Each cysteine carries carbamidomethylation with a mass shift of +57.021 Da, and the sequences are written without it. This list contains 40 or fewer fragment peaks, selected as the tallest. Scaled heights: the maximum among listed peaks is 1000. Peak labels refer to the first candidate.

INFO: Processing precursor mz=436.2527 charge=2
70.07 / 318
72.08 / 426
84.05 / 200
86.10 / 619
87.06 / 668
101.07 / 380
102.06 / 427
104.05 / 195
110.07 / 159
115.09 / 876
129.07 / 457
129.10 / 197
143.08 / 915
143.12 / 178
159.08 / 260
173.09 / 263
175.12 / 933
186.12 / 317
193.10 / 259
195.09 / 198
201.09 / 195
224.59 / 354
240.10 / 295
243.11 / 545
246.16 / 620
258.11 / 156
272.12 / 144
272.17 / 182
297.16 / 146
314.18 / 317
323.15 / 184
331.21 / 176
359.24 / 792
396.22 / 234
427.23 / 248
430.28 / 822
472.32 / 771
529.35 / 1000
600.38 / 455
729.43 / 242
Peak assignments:
175.12  y1
143.08  b2
115.09  a2
359.24  y3
472.32  y4
246.16  y2
86.10  imm. L/I
600.38  y5
102.06  imm. E
101.07  imm. Q
729.43  y6
84.05  imm. E-H2O
272.12  b3
Possible peptides:
1. AAEQILAR: near certain
Formula: C37H66N12O12
Error: -1.7 ppm
Bonds covered: 6 of 7
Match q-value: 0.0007
Stretches of unproven order: none

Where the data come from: Organism(s): Streptomyces peucetius subsp. caesius. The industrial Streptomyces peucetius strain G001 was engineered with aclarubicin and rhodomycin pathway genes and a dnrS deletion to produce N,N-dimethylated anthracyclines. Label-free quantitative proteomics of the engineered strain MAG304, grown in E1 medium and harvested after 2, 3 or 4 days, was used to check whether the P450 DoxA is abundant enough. Digested with trypsin. Fragmentation was carried out by HCD, with Q Exactive HF as the instrument.